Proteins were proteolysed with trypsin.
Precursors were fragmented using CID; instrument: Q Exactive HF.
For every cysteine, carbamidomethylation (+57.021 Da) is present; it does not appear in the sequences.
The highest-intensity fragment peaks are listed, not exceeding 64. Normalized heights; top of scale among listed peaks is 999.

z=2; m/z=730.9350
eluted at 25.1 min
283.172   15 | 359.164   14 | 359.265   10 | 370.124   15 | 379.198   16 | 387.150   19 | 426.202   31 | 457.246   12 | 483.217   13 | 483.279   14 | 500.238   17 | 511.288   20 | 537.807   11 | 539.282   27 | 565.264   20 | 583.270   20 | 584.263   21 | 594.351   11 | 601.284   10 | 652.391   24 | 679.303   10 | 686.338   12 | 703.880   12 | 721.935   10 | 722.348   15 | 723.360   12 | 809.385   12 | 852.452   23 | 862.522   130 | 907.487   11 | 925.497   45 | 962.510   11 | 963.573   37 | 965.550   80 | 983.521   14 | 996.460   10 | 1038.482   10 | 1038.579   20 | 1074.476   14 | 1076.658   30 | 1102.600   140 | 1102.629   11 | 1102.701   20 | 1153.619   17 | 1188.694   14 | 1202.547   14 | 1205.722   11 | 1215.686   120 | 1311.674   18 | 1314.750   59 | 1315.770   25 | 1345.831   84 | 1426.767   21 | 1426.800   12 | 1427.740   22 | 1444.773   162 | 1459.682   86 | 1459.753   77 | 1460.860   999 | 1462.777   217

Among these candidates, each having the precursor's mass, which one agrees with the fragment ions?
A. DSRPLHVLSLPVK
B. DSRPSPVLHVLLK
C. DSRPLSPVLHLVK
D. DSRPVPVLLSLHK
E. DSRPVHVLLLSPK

DSRPLSPVLHLVK, listed as C. The b and y ions that match come to 5 for A, 5 for B, 10 for C, 4 for D and 4 for E.

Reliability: 99%
Explained peaks:
* 359.265 = y3
* 1102.701 = y10
* 1345.831 = y12
* 359.164 = b3
* 852.452 = b8
* 965.550 = b9
* 483.279 = b9++
* 1102.600 = b10
* 1215.686 = b11
* 1314.750 = b12
* 721.935 = precursor-H2O++
* 1460.860 = precursor